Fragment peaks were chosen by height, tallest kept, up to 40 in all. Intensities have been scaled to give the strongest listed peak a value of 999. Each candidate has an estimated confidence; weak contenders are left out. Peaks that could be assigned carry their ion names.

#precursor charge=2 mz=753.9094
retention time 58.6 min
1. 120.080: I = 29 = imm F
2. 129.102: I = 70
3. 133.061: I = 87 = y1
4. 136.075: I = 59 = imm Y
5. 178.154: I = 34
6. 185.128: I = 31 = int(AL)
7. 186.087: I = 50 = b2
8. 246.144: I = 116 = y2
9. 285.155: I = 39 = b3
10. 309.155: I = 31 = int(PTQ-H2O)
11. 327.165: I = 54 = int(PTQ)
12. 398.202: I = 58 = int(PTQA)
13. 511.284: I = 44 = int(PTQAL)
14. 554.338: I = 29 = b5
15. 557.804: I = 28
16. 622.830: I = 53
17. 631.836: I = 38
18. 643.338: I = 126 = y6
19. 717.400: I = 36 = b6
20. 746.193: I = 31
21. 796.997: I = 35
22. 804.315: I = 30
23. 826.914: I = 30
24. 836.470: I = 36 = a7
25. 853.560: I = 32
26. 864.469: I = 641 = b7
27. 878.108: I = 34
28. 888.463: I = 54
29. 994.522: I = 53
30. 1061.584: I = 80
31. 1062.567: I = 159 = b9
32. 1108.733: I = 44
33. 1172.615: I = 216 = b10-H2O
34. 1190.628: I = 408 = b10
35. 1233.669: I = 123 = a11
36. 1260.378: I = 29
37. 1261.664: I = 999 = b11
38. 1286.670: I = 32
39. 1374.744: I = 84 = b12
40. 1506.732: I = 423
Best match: ANVIRYFPTQALN [0.99]
Calculated monoisotopic mass: 1505.7991 Da | Error: +3.4 ppm | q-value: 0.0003

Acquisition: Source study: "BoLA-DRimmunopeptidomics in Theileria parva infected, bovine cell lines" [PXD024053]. The specimen is from Bos taurus. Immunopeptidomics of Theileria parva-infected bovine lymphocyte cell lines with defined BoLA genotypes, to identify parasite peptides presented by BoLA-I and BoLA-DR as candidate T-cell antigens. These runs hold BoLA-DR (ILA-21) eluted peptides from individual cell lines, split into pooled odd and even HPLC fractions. The peptides were analyzed without enzymatic digestion.